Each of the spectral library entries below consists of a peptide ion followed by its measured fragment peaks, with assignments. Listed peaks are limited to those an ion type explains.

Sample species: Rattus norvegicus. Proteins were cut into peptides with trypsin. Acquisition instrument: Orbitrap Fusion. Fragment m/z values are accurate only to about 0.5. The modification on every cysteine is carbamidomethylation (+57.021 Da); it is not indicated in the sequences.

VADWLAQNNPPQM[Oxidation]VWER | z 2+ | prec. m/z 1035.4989
159.20 56 imm(W)
175.14 79 y1+
286.21 36 b3+
472.21 14 b4+
490.24 16 y3+
557.39 14 a5+
571.46 16 y4-H2O+
585.55 37 b5+
589.53 30 y4+
736.42 14 y5+
994.63 100 b9-H2O+
995.65 35 b9-H2O+ iso1
1058.65 33 y8+
Confidence in the match: 0.99